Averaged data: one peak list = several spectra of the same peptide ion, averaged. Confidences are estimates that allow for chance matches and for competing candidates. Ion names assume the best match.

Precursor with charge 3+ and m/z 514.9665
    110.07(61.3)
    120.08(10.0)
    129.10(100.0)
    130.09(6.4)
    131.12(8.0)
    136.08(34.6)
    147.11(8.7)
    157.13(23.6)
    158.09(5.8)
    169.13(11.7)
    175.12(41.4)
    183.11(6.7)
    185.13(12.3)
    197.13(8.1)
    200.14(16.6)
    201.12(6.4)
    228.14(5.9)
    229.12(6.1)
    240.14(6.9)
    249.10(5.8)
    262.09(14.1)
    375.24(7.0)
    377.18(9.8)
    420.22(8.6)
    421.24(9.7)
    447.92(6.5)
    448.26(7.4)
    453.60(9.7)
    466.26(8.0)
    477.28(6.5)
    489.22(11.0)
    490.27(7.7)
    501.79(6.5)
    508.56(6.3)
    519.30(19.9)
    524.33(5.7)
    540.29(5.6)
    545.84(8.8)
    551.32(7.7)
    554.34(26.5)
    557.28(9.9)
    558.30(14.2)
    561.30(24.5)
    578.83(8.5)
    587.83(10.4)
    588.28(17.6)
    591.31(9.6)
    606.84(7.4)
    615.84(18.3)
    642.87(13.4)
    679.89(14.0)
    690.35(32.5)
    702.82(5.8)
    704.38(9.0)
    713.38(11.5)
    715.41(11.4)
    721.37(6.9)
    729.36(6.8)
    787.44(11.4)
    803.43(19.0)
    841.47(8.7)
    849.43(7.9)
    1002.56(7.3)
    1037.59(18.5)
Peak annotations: a(2) = 157.13; y(1)-NH3 = 158.09; y(1) = 175.12; b(2) = 185.13; y(3) = 375.24; y(12)(3+) = 453.60; y(8)(2+) = 466.26; y(13)(3+) = 477.28; y(9)(2+) = 501.79; y(10)(2+) = 551.32; y(5) = 561.30; y(11)-H2O(2+) = 606.84; y(11)(2+) = 615.84; y(12)(2+) = 679.89; y(6) = 690.35; y(13)(2+) = 715.41; y(7) = 803.43; y(9) = 1002.56
Putative peptide: LAKEVAKIEGEISR
Confidence in the match: confident, 99%
PTMs: none
Elemental formula: C67H119N19O22
Monoisotopic mass: 1541.8777 Da
Matched intensity: 30%
Bonds covered: 11 of 13
Protein match: Valine--tRNA ligase (valS, P07118)
Location: 892-905
Species: Escherichia coli
Order not fixed by the main ion series: G10-E11, I12-S13

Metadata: Organism(s): Escherichia coli. Fragmentation was carried out by HCD.